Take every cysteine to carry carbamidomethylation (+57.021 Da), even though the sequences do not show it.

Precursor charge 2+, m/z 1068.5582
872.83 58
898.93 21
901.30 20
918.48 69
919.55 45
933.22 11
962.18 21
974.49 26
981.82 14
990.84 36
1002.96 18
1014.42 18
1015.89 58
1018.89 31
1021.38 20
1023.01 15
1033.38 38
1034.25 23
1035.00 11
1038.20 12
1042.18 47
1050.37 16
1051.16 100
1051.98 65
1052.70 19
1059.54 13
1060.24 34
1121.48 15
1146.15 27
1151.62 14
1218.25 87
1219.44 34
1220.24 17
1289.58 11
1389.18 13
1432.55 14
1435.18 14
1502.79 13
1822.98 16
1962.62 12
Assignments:
y8: 918.48
y9 +D: 1033.38
y16 2+: 962.18
y17 2+ +G: 990.84
b8: 974.49
b10 +ED: 1218.25
b13 +NGI: 1502.79
y8-NH3: 901.30
precursor-H2O 2+: 1059.54
y8 iso1: 919.55
y9 iso1: 1034.25
b10 iso1: 1219.44
Sequences that fit:
1. RGPCIIYNEDNGIIKAFR [high, 99%]
Modified residues: only the fixed ones; Error: +3.4 ppm; Matched intensity: 37%; Bonds covered: 6 of 17; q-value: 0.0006; Source protein: Large ribosomal subunit protein uL4 (RPL4, P36578); Location: 205-222; Organism: Homo sapiens; Order not shown by the fragments: P3-N8, N11-I13, I14-R18

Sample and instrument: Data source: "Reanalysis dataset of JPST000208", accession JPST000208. This sample is of Homo sapiens origin. The sample: material: cultured cells; health: colorectal cancer; mixed cell lines: SW480 (non-metastatic) and SW620 (metastatic). The protein sample was treated with trypsin for digestion. Measured on LTQ Orbitrap Velos. Low-resolution MS/MS; allow 0.5 m/z on fragment masses.